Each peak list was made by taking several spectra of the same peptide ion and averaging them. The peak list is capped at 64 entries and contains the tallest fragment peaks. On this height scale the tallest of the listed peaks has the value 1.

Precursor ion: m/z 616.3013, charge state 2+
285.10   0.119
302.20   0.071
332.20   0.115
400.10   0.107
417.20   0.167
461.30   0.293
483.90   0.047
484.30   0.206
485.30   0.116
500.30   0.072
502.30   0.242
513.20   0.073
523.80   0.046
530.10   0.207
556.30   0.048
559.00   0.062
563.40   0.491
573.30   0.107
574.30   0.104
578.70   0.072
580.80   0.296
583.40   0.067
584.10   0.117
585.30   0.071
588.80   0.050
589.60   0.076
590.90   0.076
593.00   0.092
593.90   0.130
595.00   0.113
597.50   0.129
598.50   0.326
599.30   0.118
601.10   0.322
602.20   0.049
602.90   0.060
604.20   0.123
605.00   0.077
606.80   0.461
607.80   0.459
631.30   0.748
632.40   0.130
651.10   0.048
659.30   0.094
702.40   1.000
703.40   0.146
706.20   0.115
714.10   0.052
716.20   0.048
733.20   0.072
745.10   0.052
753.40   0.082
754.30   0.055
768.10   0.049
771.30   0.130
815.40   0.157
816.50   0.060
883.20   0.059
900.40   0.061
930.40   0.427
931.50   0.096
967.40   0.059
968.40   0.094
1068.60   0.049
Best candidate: WDDIAGLENAK (confidence 0.99)
Modified residues: none | Elemental formula: C54H82N14O19 | Calculated mass: 1230.5881 Da | Protein match: Suppressor protein of bem1/bed5 double mutants (vps4, Q09803) | Residues: 128-138 | Species: Schizosaccharomyces pombe
Labelled peaks:
285.10   0.119 ?
302.20   0.071 b2
332.20   0.115 y3
400.10   0.107 ?
417.20   0.167 b3
461.30   0.293 y4
483.90   0.047 ?
484.30   0.206 ?
485.30   0.116 ?
500.30   0.072 ?
502.30   0.242 a4
513.20   0.073 ?
523.80   0.046 ?
530.10   0.207 b4
556.30   0.048 y5-H2O
559.00   0.062 ?
563.40   0.491 ?
573.30   0.107 ?
574.30   0.104 ?
578.70   0.072 ?
580.80   0.296 ?
583.40   0.067 ?
584.10   0.117 ?
585.30   0.071 ?
588.80   0.050 ?
589.60   0.076 ?
590.90   0.076 ?
593.00   0.092 ?
593.90   0.130 ?
595.00   0.113 ?
597.50   0.129 ?
598.50   0.326 ?
599.30   0.118 ?
601.10   0.322 b5
602.20   0.049 b5+i
602.90   0.060 ?
604.20   0.123 ?
605.00   0.077 ?
606.80   0.461 precursor-H2O²⁺
607.80   0.459 ?
631.30   0.748 y6
632.40   0.130 y6+i
651.10   0.048 ?
659.30   0.094 ?
702.40   1.000 y7
703.40   0.146 y7+i
706.20   0.115 ?
714.10   0.052 ?
716.20   0.048 ?
733.20   0.072 ?
745.10   0.052 ?
753.40   0.082 b7-H2O
754.30   0.055 ?
768.10   0.049 ?
771.30   0.130 b7
815.40   0.157 y8
816.50   0.060 y8+i
883.20   0.059 ?
900.40   0.061 b8
930.40   0.427 y9
931.50   0.096 y9+i
967.40   0.059 ?
968.40   0.094 ?
1068.60   0.049 ?

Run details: This one is from Schizosaccharomyces pombe. Fragmentation: CID. Fragment m/z values are accurate only to about 0.5.